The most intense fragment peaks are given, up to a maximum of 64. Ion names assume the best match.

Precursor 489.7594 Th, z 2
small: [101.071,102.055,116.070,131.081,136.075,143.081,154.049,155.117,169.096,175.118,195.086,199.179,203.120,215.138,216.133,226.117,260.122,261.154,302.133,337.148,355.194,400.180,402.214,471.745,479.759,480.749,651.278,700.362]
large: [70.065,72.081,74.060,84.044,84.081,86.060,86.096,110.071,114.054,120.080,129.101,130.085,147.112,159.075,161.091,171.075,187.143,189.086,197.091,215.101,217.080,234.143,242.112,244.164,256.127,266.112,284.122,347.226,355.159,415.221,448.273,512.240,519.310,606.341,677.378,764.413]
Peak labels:
mz,ion
74.06,imm(T)
84.08,imm(K-NH3)
86.06,a1
86.10,imm(L/I)
114.05,b1
129.10,y1-H2O
130.09,y1-NH3
131.08,internal SA-CO
147.11,y1
159.08,internal SA
161.09,internal TS-CO
171.08,internal TS-H2O
187.14,internal TL-CO
189.09,internal TS
197.09,b2-H2O
215.10,b2
215.14,internal TL
216.13,y2-H2O
234.14,y2
242.11,internal TSA-H2O
260.12,internal TSA
284.12,b3-H2O
302.13,b3
347.23,y3
355.16,b4-H2O
448.27,y4
480.75,precursor-H2O++
519.31,y5
606.34,y6
677.38,y7
764.41,y8
Interpretation: [+42.0106]-ATSASATLSK - 0.99
Modified residues: acetylation on the N-terminus
Chemical formula: C40H71N11O17
Precursor error: +1.3 ppm
Matched intensity: 69%
Bonds covered: 9 of 9
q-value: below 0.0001
Source protein: Glutamine synthetase (GLUL, A0A671Z0C8)
Protein positions: 2-11
Organism: Sparus aurata
Precursor neutral mass: 977.504 Da

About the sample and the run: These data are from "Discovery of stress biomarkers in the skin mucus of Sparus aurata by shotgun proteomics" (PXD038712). The sample is from Sparus aurata. Recorded for this sample: material: skin mucus; treatment: hypoxia. Protease used: trypsin. The spectra were recorded on Q Exactive.